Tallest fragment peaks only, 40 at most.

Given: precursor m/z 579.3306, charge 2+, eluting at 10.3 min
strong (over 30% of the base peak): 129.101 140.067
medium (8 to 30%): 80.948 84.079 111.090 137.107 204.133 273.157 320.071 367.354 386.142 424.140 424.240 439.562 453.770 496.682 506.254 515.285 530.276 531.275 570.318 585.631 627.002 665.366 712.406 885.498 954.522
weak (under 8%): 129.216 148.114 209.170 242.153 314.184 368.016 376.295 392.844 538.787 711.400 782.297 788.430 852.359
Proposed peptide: SGKPLLDKDGK - 0.90
Mods: none; Mass error: +1.3 ppm; Explained intensity: 38%; Bonds covered: 4 of 10; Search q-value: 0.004; Neutral mass: 1156.647 Da; Stretches of unproven order: S1-K3, P4-L5, L6-D7, K8-D9, G10-K11
Peak annotations:
- 84.079: imm K-NH3
- 129.101: y1-H2O
- 204.133: y2
- 242.153: b5++
- 273.157: b3
- 570.318: precursor-H2O++
- 711.400: b7
- 885.498: y8
- 954.522: b9

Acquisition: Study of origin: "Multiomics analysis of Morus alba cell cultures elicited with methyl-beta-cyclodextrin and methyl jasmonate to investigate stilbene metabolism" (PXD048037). Sample: Morus alba. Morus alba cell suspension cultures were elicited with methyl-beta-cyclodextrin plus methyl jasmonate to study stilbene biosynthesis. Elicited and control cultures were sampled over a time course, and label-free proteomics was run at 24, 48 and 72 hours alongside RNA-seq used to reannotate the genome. Recorded for this sample: material: suspension culture cells; extract: total protein, phenol extraction, tryptic digest. Proteins were subjected to digestion with trypsin. Instrument: 6550 iFunnel Q-TOF LC/MS (fragmentation by CID).